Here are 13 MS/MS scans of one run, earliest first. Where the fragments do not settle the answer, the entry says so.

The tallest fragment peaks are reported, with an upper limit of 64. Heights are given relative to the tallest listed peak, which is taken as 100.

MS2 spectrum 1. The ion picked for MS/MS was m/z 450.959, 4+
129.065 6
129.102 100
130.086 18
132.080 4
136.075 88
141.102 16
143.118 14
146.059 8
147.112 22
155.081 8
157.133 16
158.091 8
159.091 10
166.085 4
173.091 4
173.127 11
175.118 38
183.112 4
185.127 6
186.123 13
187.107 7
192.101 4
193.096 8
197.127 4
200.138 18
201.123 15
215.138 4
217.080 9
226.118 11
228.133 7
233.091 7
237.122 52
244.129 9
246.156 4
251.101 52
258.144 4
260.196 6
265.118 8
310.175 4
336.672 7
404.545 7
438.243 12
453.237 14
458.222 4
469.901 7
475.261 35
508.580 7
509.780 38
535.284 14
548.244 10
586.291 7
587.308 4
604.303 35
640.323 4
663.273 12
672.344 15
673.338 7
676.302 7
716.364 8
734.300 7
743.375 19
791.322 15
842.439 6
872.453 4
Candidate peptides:
- N(deam)YDERFDAGKEGTAAR (35%)
Ions assigned: 175.12 is y1, 246.16 is y2, 475.26 is y5, 604.30 is y6, 469.90 is y13³⁺, 158.09 is y1-NH3, 586.29 is y6-H2O, 842.44 is y9-H2O, 734.30 is b13-NH3²⁺, 251.10 is a2, 226.12 is int. TAA-H2O, 244.13 is int. TAA, 548.24 is int. DERF, 136.08 is imm(Y)

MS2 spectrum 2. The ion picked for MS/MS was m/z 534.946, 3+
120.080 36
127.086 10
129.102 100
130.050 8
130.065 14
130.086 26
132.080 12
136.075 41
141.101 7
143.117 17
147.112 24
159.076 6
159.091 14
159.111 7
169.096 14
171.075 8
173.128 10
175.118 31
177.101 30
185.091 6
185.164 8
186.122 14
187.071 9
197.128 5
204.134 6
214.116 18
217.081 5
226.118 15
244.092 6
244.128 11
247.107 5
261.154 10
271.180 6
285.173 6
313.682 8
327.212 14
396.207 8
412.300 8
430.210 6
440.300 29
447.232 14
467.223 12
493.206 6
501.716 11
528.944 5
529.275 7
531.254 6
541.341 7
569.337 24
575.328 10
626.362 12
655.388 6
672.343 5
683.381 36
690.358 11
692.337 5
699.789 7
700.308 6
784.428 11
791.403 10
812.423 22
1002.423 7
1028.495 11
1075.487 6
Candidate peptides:
- (cam)-RLLEGGETDKWNK (70%)
Ions assigned: 147.11 is y1, 261.15 is y2, 447.23 is y3, 575.33 is y4, 690.36 is y5, 791.40 is y6, 396.21 is y6²⁺, 327.21 is b2, 440.30 is b3, 569.34 is b4, 285.17 is b4²⁺, 626.36 is b5, 313.68 is b5²⁺, 683.38 is b6, 812.42 is b7, 1028.50 is b9, 129.10 is y1-H2O, 130.09 is y1-NH3, 244.13 is y2-NH3, 430.21 is y3-NH3, 672.34 is y5-H2O, 412.30 is a3, 541.34 is a4, 655.39 is a6, 784.43 is a7, 528.94 is prec-H2O³⁺, 529.28 is prec-NH3³⁺, 244.09 is int. EGG, 531.25 is int. TDKW, 159.09 is imm(W)

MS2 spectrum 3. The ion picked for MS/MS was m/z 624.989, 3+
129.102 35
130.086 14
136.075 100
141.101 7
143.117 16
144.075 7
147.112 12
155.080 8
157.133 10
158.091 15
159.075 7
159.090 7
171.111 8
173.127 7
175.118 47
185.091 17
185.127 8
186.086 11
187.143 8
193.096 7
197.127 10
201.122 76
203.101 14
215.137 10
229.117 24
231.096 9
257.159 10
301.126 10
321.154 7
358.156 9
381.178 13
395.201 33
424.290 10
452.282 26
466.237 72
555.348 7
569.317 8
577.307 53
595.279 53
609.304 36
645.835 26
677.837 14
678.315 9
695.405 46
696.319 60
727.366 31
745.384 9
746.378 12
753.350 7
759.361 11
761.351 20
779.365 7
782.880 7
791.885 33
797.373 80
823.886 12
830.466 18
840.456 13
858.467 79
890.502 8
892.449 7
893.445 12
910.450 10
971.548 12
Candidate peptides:
- (cam)-IAM(ox)LAVAGYLTTEAGYR (35%)
Ions assigned: 175.12 is y1, 395.20 is y3, 466.24 is y4, 595.28 is y5, 696.32 is y6, 797.37 is y7, 910.45 is y8, 171.11 is b1, 158.09 is y1-NH3, 321.15 is y2-NH3, 678.32 is y6-H2O, 779.37 is y7-H2O, 892.45 is y8-H2O, 677.84 is y13-NH3²⁺, 143.12 is a1, 136.08 is imm(Y)

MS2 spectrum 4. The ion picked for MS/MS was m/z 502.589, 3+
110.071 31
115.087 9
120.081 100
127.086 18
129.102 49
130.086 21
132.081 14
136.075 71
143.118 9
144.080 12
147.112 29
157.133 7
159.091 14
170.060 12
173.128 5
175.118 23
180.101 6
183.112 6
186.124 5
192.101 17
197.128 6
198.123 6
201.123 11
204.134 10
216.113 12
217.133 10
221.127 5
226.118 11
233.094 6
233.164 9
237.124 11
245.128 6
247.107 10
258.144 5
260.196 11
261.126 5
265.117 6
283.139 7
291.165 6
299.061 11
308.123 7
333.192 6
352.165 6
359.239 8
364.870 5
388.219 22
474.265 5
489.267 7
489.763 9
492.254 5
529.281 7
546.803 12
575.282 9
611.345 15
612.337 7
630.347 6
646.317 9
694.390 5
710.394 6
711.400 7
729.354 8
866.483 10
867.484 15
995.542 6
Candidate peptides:
- KPFSDATM(ox)GFFIK as its M+1 isotope (99%)
PTMs: oxidation on M8
Monoisotopic mass: 1503.7432 Da
Residues the ladder does not order: K1-D5, T7-M8, G9-F10
Ions assigned: 147.11 is y1, 260.20 is y2, 204.13 is y3²⁺, 611.35 is y5, 575.28 is b5, 646.32 is b6, 129.10 is y1-H2O, 130.09 is y1-NH3, 694.39 is y6-CH4SO, 729.35 is b7-H2O, 352.17 is int. GFF, 120.08 is imm(F)

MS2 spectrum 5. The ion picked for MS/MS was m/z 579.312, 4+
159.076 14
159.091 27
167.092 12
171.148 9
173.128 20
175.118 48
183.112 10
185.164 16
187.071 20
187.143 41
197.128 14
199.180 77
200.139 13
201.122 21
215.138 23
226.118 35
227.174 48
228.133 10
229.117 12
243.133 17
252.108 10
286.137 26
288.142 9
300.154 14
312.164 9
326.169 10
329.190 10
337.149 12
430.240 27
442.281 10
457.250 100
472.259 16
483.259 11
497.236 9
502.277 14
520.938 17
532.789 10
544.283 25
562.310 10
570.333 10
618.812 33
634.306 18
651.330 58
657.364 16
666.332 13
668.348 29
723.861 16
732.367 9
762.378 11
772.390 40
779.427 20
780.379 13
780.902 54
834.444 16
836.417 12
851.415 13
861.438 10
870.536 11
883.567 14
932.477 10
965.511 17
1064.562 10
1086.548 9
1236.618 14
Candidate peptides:
- LLVGEIEPQVGDVWKH(cam)PNAR (90%)
PTMs: carbamidomethylation on H16
Monoisotopic mass: 2313.2230 Da
Residues the ladder does not order: V3-E7, P8-Q9, G11-D12, P17-A19
Ions assigned: 175.12 is y1, 457.25 is y4, 651.33 is y5, 326.17 is y5²⁺, 779.43 is y6, 965.51 is y7, 483.26 is y7²⁺, 1064.56 is y8, 532.79 is y8²⁺, 1236.62 is y10, 618.81 is y10²⁺, 668.35 is y11²⁺, 780.90 is y13²⁺, 520.94 is y13³⁺, 227.17 is b2, 634.31 is y5-NH3, 723.86 is y12-NH3²⁺, 772.39 is y13-NH3²⁺, 836.42 is y14-H2O²⁺, 199.18 is a2, 159.08 is int. GE-CO, 187.07 is int. GE, 200.14 is int. QV-CO, 215.14 is int. EI-CO, 226.12 is int. PQ, 228.13 is int. QV, 243.13 is int. EI, 286.14 is int. VGE, 300.15 is int. GEI, 497.24 is int. PQVGD, 159.09 is imm(W)

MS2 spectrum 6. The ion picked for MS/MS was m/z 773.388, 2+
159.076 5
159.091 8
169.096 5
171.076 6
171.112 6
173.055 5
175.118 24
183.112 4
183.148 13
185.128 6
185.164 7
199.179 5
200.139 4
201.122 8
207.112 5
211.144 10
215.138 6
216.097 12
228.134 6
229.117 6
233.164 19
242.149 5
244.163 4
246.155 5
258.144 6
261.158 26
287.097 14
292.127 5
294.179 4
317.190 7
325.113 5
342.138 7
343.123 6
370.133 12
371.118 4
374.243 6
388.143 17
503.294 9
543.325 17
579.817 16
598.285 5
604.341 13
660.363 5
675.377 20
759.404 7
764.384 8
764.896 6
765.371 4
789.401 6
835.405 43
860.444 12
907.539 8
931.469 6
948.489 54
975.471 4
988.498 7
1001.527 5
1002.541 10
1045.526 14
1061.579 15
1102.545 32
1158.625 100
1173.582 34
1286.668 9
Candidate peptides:
- N(deam)GNTPILC(cam)ATSVAAR (95%)
PTMs: deamidation on N1 and carbamidomethylation on C8
Monoisotopic mass: 1544.7617 Da
Residues the ladder does not order: N1-G2, S11-V12
Ions assigned: 175.12 is y1, 246.16 is y2, 317.19 is y3, 503.29 is y5, 604.34 is y6, 675.38 is y7, 835.41 is y8, 948.49 is y9, 1061.58 is y10, 1158.63 is y11, 579.82 is y11²⁺, 173.06 is b2, 287.10 is b3, 388.14 is b4, 598.29 is b6, 931.47 is y9-NH3, 370.13 is b4-H2O, 371.12 is b4-NH3, 764.38 is prec-H2O²⁺, 171.11 is int. VA, 183.15 is int. PI-CO, 211.14 is int. PI, 216.10 is int. NT, 242.15 is int. VAA, 258.14 is int. SVA

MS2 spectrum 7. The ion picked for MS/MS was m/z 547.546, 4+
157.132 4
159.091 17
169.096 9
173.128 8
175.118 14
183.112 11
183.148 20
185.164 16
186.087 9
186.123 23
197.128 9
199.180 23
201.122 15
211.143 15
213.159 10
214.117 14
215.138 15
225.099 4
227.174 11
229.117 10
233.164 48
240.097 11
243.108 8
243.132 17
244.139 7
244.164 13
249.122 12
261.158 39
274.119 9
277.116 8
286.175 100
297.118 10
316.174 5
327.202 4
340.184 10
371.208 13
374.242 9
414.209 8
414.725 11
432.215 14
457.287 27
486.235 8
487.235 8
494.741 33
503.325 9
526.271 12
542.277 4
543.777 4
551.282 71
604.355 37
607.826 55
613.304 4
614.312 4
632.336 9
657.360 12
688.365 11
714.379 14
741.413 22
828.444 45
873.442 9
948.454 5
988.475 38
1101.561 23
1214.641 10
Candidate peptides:
- FLLEQGANVILC(cam)SHFGRPK as its M+1 isotope (99%)
PTMs: carbamidomethylation on C12
Monoisotopic mass: 2185.1466 Da
Residues the ladder does not order: F1-L2, E4-G6, G16-R17, P18-K19
Ions assigned: 244.16 is y2, 457.29 is y4, 604.36 is y5, 741.41 is y6, 371.21 is y6²⁺, 828.44 is y7, 414.73 is y7²⁺, 988.48 is y8, 494.74 is y8²⁺, 1101.56 is y9, 551.28 is y9²⁺, 1214.64 is y10, 607.83 is y10²⁺, 657.36 is y11²⁺, 714.38 is y12²⁺, 261.16 is b2, 374.24 is b3, 688.37 is b6, 873.44 is b8, 542.28 is y9-H2O²⁺, 614.31 is b5-NH3, 233.16 is a2, 185.16 is int. VI-CO, 186.09 is int. QG, 186.12 is int. NV-CO, 199.18 is int. LL-CO, 213.16 is int. VI, 214.12 is int. NV, 215.14 is int. LE-CO, 225.10 is int. SH, 227.17 is int. LL, 243.11 is int. GAN, 243.13 is int. LE, 274.12 is int. LC(cam), 327.20 is int. NVI

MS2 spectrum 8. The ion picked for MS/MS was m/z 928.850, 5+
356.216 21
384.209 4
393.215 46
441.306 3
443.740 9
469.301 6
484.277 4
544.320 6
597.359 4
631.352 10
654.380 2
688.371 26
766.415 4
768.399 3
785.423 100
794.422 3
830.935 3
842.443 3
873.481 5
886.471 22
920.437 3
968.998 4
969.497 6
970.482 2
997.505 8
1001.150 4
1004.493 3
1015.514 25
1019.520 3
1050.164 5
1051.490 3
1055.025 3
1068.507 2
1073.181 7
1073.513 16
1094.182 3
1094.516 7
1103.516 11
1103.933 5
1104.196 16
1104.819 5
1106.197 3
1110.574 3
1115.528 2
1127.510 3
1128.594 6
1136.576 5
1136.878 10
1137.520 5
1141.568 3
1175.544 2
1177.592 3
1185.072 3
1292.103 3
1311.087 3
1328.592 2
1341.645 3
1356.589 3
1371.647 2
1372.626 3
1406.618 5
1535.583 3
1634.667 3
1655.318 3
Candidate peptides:
- IELLQGPNNNKQVMELYTE(cam)DGM(ox)DRPFFC(cam)VIETPGSGNVVR (10%)
- IELLQGPNNNKQVMELYTEDGM(ox)D(cam)RPFFC(cam)VIETPGSGNVVR (5%)
- IELLQGPNNNKQVMELYTED(cam)GM(ox)DRPFFC(cam)VIETPGSGNVVR (5%)
Ions assigned, assuming the first: 544.32 is y5, 631.35 is y6, 688.37 is y7, 785.42 is y8, 393.22 is y8²⁺, 886.47 is y9, 443.74 is y9²⁺, 1015.51 is y10, 1128.59 is y11, 1328.59 is y23²⁺, 356.22 is b3, 469.30 is b4, 597.36 is b5, 654.38 is b6, 1136.58 is b19²⁺, 768.40 is y8-NH3, 384.21 is y8-H2O²⁺, 997.51 is y10-H2O, 1110.57 is y11-H2O, 441.31 is a4, 484.28 is int. ELLQ

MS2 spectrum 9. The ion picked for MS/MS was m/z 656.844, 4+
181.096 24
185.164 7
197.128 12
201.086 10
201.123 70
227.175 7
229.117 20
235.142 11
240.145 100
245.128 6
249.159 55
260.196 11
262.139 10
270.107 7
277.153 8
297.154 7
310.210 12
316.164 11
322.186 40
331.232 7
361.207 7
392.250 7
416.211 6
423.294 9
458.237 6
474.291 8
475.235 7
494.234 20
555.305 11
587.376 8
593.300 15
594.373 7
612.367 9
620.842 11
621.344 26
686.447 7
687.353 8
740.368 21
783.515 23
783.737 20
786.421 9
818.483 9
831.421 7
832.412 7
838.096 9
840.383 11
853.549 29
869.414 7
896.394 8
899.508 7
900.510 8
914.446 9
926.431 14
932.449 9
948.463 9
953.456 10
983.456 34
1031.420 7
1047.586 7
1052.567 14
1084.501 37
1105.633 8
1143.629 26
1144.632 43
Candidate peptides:
- LYGGSNDKDDLEVIDHPAQLLALK (40%)
Ions assigned: 260.20 is y2, 331.23 is y3, 853.55 is y8, 1105.63 is y10, 277.15 is b2, 316.16 is b3-H2O, 249.16 is a2

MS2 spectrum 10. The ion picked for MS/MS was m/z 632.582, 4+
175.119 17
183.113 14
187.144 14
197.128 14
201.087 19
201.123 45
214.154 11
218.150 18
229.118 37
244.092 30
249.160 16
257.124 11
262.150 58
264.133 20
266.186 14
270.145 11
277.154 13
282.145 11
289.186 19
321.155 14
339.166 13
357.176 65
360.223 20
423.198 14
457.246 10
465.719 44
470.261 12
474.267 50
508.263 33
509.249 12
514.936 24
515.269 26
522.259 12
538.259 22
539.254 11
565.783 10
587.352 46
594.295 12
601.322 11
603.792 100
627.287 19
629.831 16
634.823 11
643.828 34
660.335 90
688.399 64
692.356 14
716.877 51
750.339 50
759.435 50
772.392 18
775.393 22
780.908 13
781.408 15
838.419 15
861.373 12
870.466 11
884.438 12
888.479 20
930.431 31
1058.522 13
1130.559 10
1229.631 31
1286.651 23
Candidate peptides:
- DLGHGFKFDLVGPPSAEATLNAAAK as its M+1 isotope (99%)
PTMs: none
Monoisotopic mass: 2525.2914 Da
Residues the ladder does not order: D1-L2, G3-H4, G5-F6, K7-L10, P14-A16, A24-K25
Ions assigned: 218.15 is y2, 289.19 is y3, 360.22 is y4, 474.27 is y5, 587.35 is y6, 688.40 is y7, 759.44 is y8, 888.48 is y9, 229.12 is b2, 423.20 is b4, 627.29 is b6, 1130.56 is b10, 565.78 is b10²⁺, 1229.63 is b11, 1286.65 is b12, 643.83 is b12²⁺, 692.36 is b13²⁺, 884.44 is b17²⁺, 870.47 is y9-H2O, 515.27 is y11-NH3²⁺, 634.82 is b12-H2O²⁺, 775.39 is b15-H2O²⁺, 201.12 is a2, 257.12 is int. NAA, 264.13 is int. PPS-H2O, 282.15 is int. PPS, 339.17 is int. GPPS

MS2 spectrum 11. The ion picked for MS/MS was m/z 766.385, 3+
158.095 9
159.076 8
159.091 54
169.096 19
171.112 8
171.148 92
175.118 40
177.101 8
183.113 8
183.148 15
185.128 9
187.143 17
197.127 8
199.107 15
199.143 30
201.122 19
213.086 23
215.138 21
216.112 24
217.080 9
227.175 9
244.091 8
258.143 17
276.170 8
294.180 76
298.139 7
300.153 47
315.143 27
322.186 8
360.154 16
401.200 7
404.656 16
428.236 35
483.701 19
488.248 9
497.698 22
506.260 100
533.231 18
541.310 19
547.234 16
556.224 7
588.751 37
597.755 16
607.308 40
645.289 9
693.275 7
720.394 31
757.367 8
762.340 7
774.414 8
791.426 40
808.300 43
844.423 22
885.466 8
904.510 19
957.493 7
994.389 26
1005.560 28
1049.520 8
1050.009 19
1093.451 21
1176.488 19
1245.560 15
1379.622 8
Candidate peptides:
- VVPAEEEHDWVTLALTPDFK as its M+1 isotope (90%)
PTMs: none
Monoisotopic mass: 2295.1423 Da
Residues the ladder does not order: P3-V11, P17-D18, F19-K20
Ions assigned: 294.18 is y2, 506.26 is y4, 607.31 is y5, 720.39 is y6, 791.43 is y7, 904.51 is y8, 1005.56 is y9, 1049.52 is y18²⁺, 199.14 is b2, 276.17 is y2-H2O, 488.25 is y4-H2O, 774.41 is y7-NH3, 171.15 is a2, 298.14 is int. PAE, 360.15 is int. PDF, 556.22 is int. PAEEE, 159.09 is imm(W)

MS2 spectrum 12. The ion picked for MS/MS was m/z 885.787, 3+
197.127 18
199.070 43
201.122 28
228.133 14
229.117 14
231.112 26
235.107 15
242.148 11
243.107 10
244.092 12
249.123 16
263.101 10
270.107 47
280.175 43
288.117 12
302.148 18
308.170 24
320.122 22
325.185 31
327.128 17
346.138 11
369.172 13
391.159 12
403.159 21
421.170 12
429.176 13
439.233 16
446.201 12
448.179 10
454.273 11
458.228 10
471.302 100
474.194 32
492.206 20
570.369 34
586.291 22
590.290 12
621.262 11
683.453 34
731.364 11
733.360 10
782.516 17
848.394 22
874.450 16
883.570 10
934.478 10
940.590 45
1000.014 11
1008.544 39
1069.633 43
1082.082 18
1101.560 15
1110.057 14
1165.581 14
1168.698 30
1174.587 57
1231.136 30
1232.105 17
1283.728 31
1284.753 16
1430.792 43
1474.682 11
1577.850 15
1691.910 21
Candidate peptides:
- GDFTAFPVQNFFDVEGTVIVPAKR as its M+1 isotope (90%)
PTMs: none
Monoisotopic mass: 2653.3540 Da
Residues the ladder does not order: G1-F3, P7-Q9, P21-R24
Ions assigned: 471.30 is y4, 570.37 is y5, 683.45 is y6, 782.52 is y7, 883.57 is y8, 940.59 is y9, 1069.63 is y10, 1168.70 is y11, 1283.73 is y12, 1430.79 is y13, 1577.85 is y14, 1691.91 is y15, 1008.54 is y18²⁺, 1082.08 is y19²⁺, 320.12 is b3, 421.17 is b4, 492.21 is b5, 454.27 is y4-NH3, 403.16 is b4-H2O, 474.19 is b5-H2O, 621.26 is b6-H2O, 1232.11 is b23-NH3²⁺, 197.13 is int. PV, 201.12 is int. TV, 228.13 is int. VQ, 229.12 is int. VE, 231.11 is int. FT-H2O, 235.11 is int. DF-CO, 243.11 is int. QN, 249.12 is int. FT, 263.10 is int. DF, 270.11 is int. EGT-H2O, 288.12 is int. EGT, 325.19 is int. PVQ, 733.36 is int. PVQNFF

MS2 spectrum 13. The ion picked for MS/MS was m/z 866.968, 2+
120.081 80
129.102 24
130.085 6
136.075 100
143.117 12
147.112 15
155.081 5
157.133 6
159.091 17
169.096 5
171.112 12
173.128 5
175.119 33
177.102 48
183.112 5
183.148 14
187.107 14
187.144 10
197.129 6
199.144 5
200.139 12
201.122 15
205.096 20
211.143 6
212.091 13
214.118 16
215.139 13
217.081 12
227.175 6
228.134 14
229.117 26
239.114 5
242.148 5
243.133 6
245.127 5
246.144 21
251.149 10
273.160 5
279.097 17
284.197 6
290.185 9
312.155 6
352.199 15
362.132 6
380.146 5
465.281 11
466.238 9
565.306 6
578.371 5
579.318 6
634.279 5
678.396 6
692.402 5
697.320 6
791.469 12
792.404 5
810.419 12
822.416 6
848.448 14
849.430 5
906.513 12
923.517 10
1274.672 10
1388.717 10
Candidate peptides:
- GFYDTLLLTHLNVNL (75%)
Ions assigned: 246.14 is y2, 923.52 is y8, 205.10 is b2, 697.32 is b6, 1274.67 is b11, 1388.72 is b12, 228.13 is y2-H2O, 229.12 is y2-NH3, 177.10 is a2, 187.14 is int. TL-CO, 197.13 is int. TL-H2O, 214.12 is int. NV, 215.14 is int. TL, 217.08 is int. DT, 227.18 is int. LL, 239.11 is int. TH, 251.15 is int. HL, 279.10 is int. YD, 352.20 is int. LTH, 362.13 is int. YDT-H2O, 380.15 is int. YDT, 465.28 is int. LLTH, 466.24 is int. THLN, 120.08 is imm(F), 136.08 is imm(Y)

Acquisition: The material is from Phaeodactylum tricornutum. Sample details: material: cells. The peptides come from proteins digested with trypsin. Recorded on Q Exactive Plus.